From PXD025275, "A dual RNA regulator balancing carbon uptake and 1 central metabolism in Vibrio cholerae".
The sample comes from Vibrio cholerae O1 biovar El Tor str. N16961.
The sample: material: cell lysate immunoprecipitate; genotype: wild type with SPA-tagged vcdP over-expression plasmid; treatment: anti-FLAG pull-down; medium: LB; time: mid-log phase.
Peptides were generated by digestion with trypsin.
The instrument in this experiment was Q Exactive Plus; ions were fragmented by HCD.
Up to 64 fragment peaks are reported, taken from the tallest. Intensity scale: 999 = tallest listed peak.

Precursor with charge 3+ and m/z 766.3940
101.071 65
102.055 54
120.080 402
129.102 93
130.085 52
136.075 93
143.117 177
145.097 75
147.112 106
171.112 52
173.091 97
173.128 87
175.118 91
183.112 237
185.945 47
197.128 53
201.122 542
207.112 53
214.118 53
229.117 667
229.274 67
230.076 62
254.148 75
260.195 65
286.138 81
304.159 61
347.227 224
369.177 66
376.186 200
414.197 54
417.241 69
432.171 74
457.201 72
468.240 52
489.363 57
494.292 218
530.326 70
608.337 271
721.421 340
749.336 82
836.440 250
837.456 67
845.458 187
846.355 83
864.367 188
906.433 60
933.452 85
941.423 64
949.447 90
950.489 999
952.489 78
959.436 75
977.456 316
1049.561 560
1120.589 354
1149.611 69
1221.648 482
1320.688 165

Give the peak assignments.
Imm-Q 101.071; Imm-E 102.055; Imm-F 120.080; y1-H2O+ 129.102; y1-NH3+ 130.085; internal GI-CO 143.117; internal TA-CO 145.097; y1+ 147.112; internal GI 171.112; internal TA 173.091; a2+ 201.122; internal VN 214.118; b2+ 229.117; internal ND 230.076; y2+ 260.195; internal DGI 286.138; y3+ 347.227; b3+ 376.186; internal QDGI 414.197; internal STQD 432.171; internal NDLN 457.201; y4+ 494.292; y5+ 608.337; y6+ 721.421; y7+ 836.440; b8-H2O+ 846.355; b8+ 864.367; y8-NH3+ 933.452; y8+ 950.489; y18-H2O++ 952.489; b9-H2O+ 959.436; b9+ 977.456; y9+ 1049.561; y10+ 1120.589; y11+ 1221.648

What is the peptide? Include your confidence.
* VEFSTQDGIVTAVNDLNFSLK (high, 99%)

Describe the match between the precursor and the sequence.
Error in ppm: +0.6 (calculated m/z 766.3935).

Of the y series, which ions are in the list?
y1, y2, y3, y4, y5, y6, y7, y8, y9, y10 and y11.